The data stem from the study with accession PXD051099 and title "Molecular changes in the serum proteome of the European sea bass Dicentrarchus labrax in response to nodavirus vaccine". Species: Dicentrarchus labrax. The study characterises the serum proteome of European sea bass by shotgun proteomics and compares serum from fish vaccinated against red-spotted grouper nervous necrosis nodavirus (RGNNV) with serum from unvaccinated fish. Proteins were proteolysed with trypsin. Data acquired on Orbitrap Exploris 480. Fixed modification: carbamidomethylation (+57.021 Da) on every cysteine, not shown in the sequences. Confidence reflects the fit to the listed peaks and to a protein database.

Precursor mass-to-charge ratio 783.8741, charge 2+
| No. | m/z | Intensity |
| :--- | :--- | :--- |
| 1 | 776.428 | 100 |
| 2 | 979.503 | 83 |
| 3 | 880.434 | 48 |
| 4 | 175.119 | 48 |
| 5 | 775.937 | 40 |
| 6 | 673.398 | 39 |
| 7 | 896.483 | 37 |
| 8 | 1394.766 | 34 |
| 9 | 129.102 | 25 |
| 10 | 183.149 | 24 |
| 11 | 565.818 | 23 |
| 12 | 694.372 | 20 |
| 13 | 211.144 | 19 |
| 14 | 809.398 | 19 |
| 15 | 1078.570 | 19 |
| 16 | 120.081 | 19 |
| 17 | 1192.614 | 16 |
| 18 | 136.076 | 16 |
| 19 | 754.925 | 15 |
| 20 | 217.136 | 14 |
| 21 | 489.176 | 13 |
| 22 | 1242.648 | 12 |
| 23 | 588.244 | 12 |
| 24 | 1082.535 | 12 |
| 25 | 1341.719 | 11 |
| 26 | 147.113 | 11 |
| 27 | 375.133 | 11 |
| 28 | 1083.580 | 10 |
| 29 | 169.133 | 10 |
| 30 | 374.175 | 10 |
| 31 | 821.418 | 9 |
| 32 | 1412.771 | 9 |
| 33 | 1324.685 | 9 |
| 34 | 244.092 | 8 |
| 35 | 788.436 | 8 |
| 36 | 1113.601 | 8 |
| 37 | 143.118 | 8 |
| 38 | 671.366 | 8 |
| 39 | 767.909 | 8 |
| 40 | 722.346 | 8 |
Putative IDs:
- MDQNVVADVCIFR, probability 0.99
Modified residues: only the fixed ones; Elemental formula: C66H107N19O21S2; Theoretical neutral mass: 1565.7330 Da; Error: +0.4 ppm; Intensity explained: 36%; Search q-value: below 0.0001; Source protein: Vitellogenin domain-containing protein (pum2, A0A8C4GTF6); Position in protein: 2415-2427; Measured neutral mass: 1565.734 Da; Residues the ladder does not order: M1-Q3, V9-F12
Fragment ions: 120.081 immonium F | 175.119 y1 | 375.133 b3 | 489.176 b4 | 588.244 b5 | 694.372 y5 | 809.398 y6 | 880.434 y7 | 979.503 y8 | 1078.570 y9 | 1192.614 y10